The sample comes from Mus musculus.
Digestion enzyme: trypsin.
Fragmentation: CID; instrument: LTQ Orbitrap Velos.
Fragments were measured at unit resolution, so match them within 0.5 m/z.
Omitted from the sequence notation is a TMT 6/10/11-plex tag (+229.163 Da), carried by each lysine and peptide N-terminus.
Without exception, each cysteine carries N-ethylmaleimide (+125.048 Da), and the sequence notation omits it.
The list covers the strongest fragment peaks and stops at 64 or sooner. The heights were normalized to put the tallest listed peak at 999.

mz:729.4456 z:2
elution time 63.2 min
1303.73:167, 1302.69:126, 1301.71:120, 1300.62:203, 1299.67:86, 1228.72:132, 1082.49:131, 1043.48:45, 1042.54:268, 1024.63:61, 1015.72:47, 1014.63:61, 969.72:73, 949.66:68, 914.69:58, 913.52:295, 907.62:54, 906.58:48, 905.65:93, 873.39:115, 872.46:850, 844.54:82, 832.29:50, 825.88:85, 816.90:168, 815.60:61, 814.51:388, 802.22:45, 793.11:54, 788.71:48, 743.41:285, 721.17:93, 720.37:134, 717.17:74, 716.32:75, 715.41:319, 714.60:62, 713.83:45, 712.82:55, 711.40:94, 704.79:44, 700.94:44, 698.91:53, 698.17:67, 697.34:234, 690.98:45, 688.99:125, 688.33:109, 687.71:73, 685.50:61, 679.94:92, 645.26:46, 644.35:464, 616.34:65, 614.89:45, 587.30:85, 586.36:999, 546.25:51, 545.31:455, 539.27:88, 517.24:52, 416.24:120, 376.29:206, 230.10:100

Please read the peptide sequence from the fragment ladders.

Neutral precursor mass: 1456.877 Da, from m/z 729.4456 at charge 2+.

y series | from C-terminus | start H2O + H+ (19.018):
y1 376.29: +357.27 = K(+229.16)
y3 586.36: +210.07 = tentatively L/I + P, order unknown
y4 715.41: +129.05 = E
y5 814.51: +99.10 = V
y6 913.52: +99.01 = V
y7 1042.54: +129.02 = E
End of the y ladder to MH+: 415.34 = W with the terminal +229.16

The b series is read from the N-terminus and starts from a proton (1.007):
b1 416.24: +415.23 = W with the terminal +229.16
b2 545.31: +129.07 = E
b3 644.35: +99.04 = V
b4 743.41: +99.06 = V
b5 872.46: +129.05 = E
b7 1082.49: +210.03 = tentatively L/I + P, order unknown
Last b ion to MH+ minus water: 357.38 = K(+229.16)

What the steps support is WEVVE[210.03 Da]K; they leave the rest open.

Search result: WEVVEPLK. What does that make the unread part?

210.03 Da is PL, whose residues add up to 210.137.
Whole peptide: calculated 1456.870 Da, measured 1456.877.

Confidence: firm, 99%
Labelled peaks:
y1+: 376.29
b1+: 416.24
a2+: 517.24
b2+: 545.31
b2+ isotope: 546.25
y3+: 586.36
y3+ isotope: 587.30
a3+: 616.34
b3+: 644.35
b3+ isotope: 645.26
y4-H2O+: 697.34
y4-H2O+ isotope: 698.17
y4+: 715.41
y4+ isotope: 716.32
precursor-H2O++: 720.37
b4+: 743.41
y5+: 814.51
y5+ isotope: 815.60
b5+: 872.46
b5+ isotope: 873.39
y6+: 913.52
y6+ isotope: 914.69
y7-H2O+: 1024.63
y7+: 1042.54
y7+ isotope: 1043.48
b7+: 1082.49